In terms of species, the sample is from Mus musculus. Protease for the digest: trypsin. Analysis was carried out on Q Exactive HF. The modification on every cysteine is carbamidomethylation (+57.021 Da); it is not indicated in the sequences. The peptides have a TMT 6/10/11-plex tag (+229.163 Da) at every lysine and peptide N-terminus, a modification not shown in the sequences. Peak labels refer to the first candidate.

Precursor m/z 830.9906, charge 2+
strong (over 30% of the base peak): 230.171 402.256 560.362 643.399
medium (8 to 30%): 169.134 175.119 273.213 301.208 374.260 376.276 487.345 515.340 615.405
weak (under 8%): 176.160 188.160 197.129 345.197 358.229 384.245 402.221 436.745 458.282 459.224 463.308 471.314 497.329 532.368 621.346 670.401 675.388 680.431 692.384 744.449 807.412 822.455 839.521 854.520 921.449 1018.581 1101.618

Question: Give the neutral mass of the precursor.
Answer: 1659.967 Da, i.e. (m/z − 1.00728) × 2.

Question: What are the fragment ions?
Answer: 376.276 = y1, 463.308 = y2, 560.362 = y3, 675.388 = y4, 822.455 = y5, 1018.581 = y7, 301.208 = b1, 402.256 = b2, 515.340 = b3, 643.399 = b4, 839.521 = b6, 1101.618 = b8, 384.245 = b2-18, 497.329 = b3-18, 273.213 = a1, 374.260 = a2, 487.345 = a3, 615.405 = a4, 169.134 = int PV-28, 197.129 = int PV, 459.224 = int PVFD, 230.171 = whole tag

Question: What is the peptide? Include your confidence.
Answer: ATIQPVFDPSK, 0.99

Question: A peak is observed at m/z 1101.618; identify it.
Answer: m/z 1101.618 represents b8, namely the first 8 residues (ATIQPVFD), charge 1+.

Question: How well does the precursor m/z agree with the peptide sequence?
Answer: With a calculated m/z of 830.9874, the error comes to +3.9 ppm.

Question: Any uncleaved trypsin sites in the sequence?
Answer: No, none.